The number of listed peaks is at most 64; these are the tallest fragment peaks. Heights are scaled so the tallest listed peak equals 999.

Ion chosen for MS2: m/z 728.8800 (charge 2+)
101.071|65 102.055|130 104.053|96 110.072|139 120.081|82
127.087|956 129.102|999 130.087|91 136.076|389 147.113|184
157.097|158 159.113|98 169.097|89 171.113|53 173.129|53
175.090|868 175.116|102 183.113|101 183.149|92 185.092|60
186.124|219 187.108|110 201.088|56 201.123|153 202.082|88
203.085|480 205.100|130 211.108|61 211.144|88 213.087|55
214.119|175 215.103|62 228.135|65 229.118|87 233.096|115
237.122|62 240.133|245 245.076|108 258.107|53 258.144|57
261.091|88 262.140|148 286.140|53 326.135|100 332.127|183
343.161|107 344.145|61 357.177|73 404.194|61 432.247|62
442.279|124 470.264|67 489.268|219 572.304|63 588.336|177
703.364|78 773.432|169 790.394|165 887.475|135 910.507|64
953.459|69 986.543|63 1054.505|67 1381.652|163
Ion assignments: y4 = 442.279, y7 = 773.432, y8 = 887.475, y9 = 986.543, b2 = 214.119, b3 = 343.161, b3-NH3 = 326.135, a2 = 186.124, Q immonium = 101.071, E immonium = 102.055, Y immonium = 136.076
Matches:
  NVEQVNPYAPGLR, very likely
Calculated mass: 1455.7470 Da; Bond coverage: 6 of 12; Protein match: 1,3-beta-glucan synthase component FKS1 (FKS1, P38631); Location: 1126-1138; Specificity: one end was not made by the enzyme; Residues whose order the peaks leave open: N1-V2, P7-A9, P10-R13

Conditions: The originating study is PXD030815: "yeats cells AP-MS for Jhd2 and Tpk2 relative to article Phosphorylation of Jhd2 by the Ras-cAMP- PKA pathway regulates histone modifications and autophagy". Organism(s): Saccharomyces cerevisiae. Recorded for this sample: material: affinity-purified protein complexes from cell lysate; medium: YPD rich medium; time: grown to OD600 1.0; extract: anti-FLAG or IgG bead affinity purification, on-bead trypsin digest. Digest: trypsin. The measurements used Q Exactive HF as the mass spectrometer and HCD for fragmentation.